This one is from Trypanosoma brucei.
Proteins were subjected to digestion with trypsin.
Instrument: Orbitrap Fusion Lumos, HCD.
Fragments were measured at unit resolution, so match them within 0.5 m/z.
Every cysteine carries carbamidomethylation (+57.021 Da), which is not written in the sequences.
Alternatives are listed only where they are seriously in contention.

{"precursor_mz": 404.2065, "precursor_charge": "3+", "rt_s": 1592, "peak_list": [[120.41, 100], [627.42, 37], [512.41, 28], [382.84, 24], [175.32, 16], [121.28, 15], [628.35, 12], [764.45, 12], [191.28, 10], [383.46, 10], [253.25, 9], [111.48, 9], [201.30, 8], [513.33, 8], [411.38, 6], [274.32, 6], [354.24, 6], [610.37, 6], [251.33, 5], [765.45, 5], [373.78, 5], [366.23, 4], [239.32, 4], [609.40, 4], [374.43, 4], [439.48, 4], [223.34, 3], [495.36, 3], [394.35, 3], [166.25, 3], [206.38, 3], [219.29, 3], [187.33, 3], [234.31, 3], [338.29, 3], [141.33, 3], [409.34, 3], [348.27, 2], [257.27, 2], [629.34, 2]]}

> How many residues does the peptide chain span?
10 residues in total.

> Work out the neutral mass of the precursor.
Computed: 1209.598 Da. Method: (m/z − 1.00728) × 3.

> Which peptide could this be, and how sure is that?
FADLHDTHVR
ID confidence: almost certain

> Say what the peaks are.
175.32 -> y1+ | 274.32 -> y2+ | 411.38 -> y3+ | 206.38 -> y3++ | 512.41 -> y4+ | 627.42 -> y5+ | 764.45 -> y6+ | 382.84 -> y6++ | 439.48 -> y7++ | 219.29 -> b2+ | 394.35 -> y3-NH3+ | 495.36 -> y4-NH3+ | 609.40 -> y5-H2O+ | 610.37 -> y5-NH3+ | 201.30 -> b2-H2O+ | 191.28 -> a2+ | 120.41 -> imm F | 513.33 -> y4+ 13C | 628.35 -> y5+ 13C | 765.45 -> y6+ 13C

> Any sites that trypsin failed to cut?
No missed sites.

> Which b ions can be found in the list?
b2.

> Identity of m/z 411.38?
m/z 411.38, ion y3+, the last 3 residues (HVR), charge 1+.